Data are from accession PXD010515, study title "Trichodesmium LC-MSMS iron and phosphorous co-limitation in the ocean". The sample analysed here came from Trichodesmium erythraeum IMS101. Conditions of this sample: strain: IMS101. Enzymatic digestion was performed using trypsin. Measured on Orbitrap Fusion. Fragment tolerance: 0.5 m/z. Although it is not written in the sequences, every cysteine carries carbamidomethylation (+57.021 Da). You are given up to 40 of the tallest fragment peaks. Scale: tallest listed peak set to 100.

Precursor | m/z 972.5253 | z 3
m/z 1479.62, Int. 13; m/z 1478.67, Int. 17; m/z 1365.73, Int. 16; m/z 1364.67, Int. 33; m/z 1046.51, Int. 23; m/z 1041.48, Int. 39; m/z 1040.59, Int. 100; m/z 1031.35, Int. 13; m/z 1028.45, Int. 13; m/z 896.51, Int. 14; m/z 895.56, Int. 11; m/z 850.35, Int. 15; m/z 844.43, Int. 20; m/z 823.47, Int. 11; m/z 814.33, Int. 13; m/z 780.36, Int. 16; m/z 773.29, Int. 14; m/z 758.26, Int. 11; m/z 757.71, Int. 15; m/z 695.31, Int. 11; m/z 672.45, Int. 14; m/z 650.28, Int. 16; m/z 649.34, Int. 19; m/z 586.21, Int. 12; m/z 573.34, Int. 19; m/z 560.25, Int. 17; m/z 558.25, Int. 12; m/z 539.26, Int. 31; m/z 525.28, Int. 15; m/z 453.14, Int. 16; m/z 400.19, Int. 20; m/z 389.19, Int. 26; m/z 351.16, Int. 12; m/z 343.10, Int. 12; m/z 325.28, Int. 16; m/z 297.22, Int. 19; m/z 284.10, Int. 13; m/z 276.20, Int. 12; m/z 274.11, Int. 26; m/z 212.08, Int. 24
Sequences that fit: {"TLQGVDSLYSIVQM(+15.99)PGGIPVATVAIGNAK": "highly likely"}
Molecular formula: C129H215N33O41S; Calculated mass: 2914.5474 Da; Matched intensity: 47%; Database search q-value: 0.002; Taxon: Trichodesmium erythraeum; Order not fixed by the main ion series: T1-Q3, V5-S7, Y9-M14, P15-I18, P19-V20, A24-I25, G26-K29
Assignments: b3 (343.10); b7^2 (351.16); y4 (389.19); b4 (400.19); y6 (573.34); y7 (672.45); y8 (773.29); b8 (814.33); y9 (844.43); y11 (1040.59); y11+i (1041.48); b10-H2O (1046.51); y15 (1364.67); y15+i (1365.73)